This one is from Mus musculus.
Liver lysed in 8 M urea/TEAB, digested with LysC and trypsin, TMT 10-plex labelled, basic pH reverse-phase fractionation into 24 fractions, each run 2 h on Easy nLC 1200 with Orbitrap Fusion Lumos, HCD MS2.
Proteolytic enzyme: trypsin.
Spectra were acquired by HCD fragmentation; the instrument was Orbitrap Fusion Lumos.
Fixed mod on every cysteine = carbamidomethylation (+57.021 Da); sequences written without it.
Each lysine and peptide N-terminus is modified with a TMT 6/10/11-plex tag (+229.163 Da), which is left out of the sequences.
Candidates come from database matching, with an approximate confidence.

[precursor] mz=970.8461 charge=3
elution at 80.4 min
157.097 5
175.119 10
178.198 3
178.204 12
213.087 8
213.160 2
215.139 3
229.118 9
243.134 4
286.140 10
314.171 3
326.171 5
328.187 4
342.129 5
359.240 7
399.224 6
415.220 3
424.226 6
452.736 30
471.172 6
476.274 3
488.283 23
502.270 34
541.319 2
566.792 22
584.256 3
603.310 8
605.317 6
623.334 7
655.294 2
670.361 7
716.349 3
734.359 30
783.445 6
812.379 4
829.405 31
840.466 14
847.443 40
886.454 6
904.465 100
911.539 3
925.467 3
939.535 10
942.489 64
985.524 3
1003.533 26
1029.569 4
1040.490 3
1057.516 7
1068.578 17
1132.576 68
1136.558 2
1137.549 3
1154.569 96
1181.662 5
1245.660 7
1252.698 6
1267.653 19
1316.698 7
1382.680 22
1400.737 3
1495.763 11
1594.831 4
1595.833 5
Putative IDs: {"M(+15.99)VEEIGVELAVLDLPDLPEDELAR": "99%"}
Modified residues: oxidation on M1 | Molecular formula: C125[13C]4H213N28[15N]O44S | Calculated mass: 2909.5146 Da | Intensity explained: 86% | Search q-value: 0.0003 | From protein: Hypoxia up-regulated protein 1 (Hyou1, Q9JKR6) | Location: 695-718 | Measured neutral mass: 2909.516 Da | Order not fixed by the main ion series: M1-V2, P18-E19, L22-A23
Matched peaks: internal-GV (157.10); y1 (175.12); internal-PD (213.09); internal-VL (213.16); internal-EI-CO (215.14); internal-VE (229.12); internal-EI (243.13); internal-GVE (286.14); internal-ELA (314.17); internal-DLP (326.17); internal-VLD (328.19); internal-PED (342.13); y3 (359.24); internal-EIGV (399.22); internal-PEDE (471.17); b2 (476.27); y4 (488.28); b3-CH4SO (541.32); internal-PEDEL (584.26); y5 (603.31); b3 (605.32); internal-PEDELA (655.29); b4-CH4SO (670.36); b4-H2O (716.35); b4 (734.36); b5-CH4SO (783.45); y7-NH3 (812.38); y7 (829.41); b6-CH4SO (840.47); b5 (847.44); b6-H2O (886.45); b6 (904.47); y8-NH3 (925.47); b7-CH4SO (939.54); y8 (942.49); b7-H2O (985.52); b7 (1003.53); y9-NH3 (1040.49); y9 (1057.52); b8-CH4SO (1068.58); b8 (1132.58); y10-H2O (1136.56); y10-NH3 (1137.55); y10 (1154.57); b9-CH4SO (1181.66); b9 (1245.66); b10-CH4SO (1252.70); y11 (1267.65); b10 (1316.70); y12 (1382.68); y13 (1495.76); y14 (1594.83); y14 13C (1595.83)